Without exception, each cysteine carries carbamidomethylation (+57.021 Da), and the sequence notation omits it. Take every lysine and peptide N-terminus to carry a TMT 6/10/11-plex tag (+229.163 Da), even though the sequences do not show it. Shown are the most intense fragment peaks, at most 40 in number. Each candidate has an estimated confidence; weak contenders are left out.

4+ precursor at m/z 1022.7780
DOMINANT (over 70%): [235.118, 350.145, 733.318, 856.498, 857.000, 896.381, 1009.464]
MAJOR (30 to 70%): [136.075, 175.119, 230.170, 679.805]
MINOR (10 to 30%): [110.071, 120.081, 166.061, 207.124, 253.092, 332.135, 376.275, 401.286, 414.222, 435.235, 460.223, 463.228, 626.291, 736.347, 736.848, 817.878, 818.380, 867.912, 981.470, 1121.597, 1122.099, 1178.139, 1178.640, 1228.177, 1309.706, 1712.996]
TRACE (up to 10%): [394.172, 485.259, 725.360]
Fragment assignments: {"y1 +R": 175.119, "y3 +LL": 401.286, "y12^2+": 856.498, "y17^2+": 1121.597, "y18^2+ +I": 1178.139, "b2 +DD": 460.223, "b5 +SAD": 733.318, "b6 +Y": 896.381, "b7 +I": 1009.464, "b10^2+ +PHD": 679.805, "b11^2+ +I": 736.347, "b12^2+ +Y": 817.878, "a7": 981.470, "int(PH-CO)": 207.124, "int(PH)": 235.118, "int(HD)": 253.092, "int(PHD)": 350.145, "int(IPHD)": 463.228, "int(PHDIY)": 626.291, "int(PHDIYV)": 725.360, "immonium H": 110.071, "immonium Y": 136.075, "intact tag": 230.170, "b11^2+ isotope": 736.848, "b12^2+ isotope": 818.380, "y12^2+ isotope": 857.000, "y17^2+ isotope": 1122.099, "y18^2+ isotope": 1178.640}
Match: DDSADYIPHDIYVIGTQEDPLGEKEWLELLR
How sure: very likely
Runners-up: none in contention
PTMs: only the fixed ones | Elemental formula: C179[13C]8H285N41[15N]2O59 | Monoisotopic mass: 4087.0832 Da | Bonds covered: 12 of 30 | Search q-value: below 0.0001 | Residues whose order the peaks leave open: D1-D2, S3-D5, P8-D10, G15-D19, P20-E28

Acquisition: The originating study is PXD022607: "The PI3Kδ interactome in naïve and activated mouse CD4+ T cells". Biological source: Mus musculus. Experimental condition: material: CD4+ T cell blasts; extract: streptavidin affinity purification; mixed: p110δ-AviTag vs control pull-down, unstimulated vs TCR-stimulated. Proteolytic enzyme: trypsin. Note that the data were acquired on Q Exactive Plus with HCD fragmentation.